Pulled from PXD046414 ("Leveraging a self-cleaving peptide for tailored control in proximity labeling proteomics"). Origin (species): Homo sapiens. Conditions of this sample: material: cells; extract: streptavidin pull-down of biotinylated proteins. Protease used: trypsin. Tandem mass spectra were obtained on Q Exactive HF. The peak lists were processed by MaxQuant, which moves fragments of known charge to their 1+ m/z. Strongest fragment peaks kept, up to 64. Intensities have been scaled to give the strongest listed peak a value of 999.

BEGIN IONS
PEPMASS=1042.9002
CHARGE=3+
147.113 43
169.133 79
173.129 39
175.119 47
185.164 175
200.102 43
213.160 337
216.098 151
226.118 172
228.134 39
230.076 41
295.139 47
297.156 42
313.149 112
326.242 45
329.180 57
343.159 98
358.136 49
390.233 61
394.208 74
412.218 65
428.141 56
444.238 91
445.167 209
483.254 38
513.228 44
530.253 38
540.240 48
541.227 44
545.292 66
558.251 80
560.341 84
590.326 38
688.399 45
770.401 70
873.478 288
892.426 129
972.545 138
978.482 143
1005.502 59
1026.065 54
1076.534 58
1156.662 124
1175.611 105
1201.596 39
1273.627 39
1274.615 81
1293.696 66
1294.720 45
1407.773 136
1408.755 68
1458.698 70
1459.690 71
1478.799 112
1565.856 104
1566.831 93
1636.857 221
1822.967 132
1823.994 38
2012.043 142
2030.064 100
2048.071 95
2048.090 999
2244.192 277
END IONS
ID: VLISQNDIPVPQSVASAGGHIAVGQQGLGSVK
P(correct): 0.99
Runners-up: none
Modified residues: none
Formula: C136H228N40O44
Theoretical neutral mass: 3125.6833 Da
Error: -1.5 ppm
Matched intensity: 68%
Bonds covered: 18 of 31
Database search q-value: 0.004
Organism: Homo sapiens
Residues whose order the peaks leave open: V1-L2, S4-Q5, N6-D7, P9-V10, P11-Q12, S13-V14, G18-H20, I21-A22, G24-Q25, G27-L28, G29-V31
Peak identities: 147.11 = y1, 390.23 = y4, 560.34 = y6, 688.40 = y7, 873.48 = y9, 972.55 = y10, 1156.66 = y12, 1407.77 = y15, 1478.80 = y16, 1565.86 = y17, 1636.86 = y18, 1822.97 = y20, 2048.09 = y22, 2244.19 = y24, 1293.70 = y27^2, 213.16 = b2, 326.24 = b3, 770.40 = b7, 2030.06 = y22-18, 185.16 = a2, 216.10 = internal SQ, 226.12 = internal PQ, 228.13 = internal AVG, 230.08 = internal ND, 295.14 = internal PQS-18, 313.15 = internal PQS, 329.18 = internal ISQ, 343.16 = internal NDI, 358.14 = internal QND, 412.22 = internal VPQS, 445.17 = internal SQND, 483.25 = internal PQSVA